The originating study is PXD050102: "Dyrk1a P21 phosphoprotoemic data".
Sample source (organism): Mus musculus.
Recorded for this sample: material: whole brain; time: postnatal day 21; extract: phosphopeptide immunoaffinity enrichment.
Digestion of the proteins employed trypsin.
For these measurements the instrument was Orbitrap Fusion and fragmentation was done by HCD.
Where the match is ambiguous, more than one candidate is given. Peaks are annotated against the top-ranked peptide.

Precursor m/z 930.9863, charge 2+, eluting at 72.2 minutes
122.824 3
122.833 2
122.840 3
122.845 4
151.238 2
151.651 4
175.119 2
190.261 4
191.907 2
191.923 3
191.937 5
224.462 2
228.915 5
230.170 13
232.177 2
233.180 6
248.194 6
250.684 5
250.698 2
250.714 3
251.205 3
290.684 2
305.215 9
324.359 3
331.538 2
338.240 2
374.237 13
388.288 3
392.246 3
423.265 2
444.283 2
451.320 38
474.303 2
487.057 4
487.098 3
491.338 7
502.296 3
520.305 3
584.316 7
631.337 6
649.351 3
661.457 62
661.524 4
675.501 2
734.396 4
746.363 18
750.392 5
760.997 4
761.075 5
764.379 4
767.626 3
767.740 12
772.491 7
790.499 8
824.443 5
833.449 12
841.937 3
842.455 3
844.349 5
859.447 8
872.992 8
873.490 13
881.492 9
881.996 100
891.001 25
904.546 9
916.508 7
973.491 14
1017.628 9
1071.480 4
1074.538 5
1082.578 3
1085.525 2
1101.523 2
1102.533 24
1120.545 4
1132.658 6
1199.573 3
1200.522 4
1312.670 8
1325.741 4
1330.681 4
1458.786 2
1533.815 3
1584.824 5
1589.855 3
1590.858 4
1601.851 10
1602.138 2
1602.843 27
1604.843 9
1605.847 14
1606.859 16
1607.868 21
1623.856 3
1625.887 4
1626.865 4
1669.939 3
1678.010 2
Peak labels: y(1) at 451.32, y(3) at 661.46, y(4) at 790.50, y(5) at 904.55, y(6) at 1017.63, y(7) at 1132.66, b(4) at 844.35, b(6) at 1071.48, b(7) at 1200.52, y(4)-H2O at 772.49, b(2)-H3PO4 at 502.30, b(3)-H3PO4 at 631.34, b(4)-H3PO4 at 746.36, b(5)-H3PO4 at 859.45, b(6)-H3PO4 at 973.49, b(7)-H3PO4 at 1102.53, b(8)-H3PO4 at 1199.57, b(9)-H3PO4 at 1312.67, precursor-H3PO4^2+ at 882.00, whole tag at 305.22
Rank 1: (+304.21)-S(+79.97)QEDLNEPIK(+304.21) (confident)
Formula: C65[13C]14H132N15[15N]4O29P; Precursor mass error: +2.9 ppm; Bonds covered: 6 of 9; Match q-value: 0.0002; Measured neutral mass: 1859.958 Da; Order not fixed by the main ion series: S1-E3, P8-I9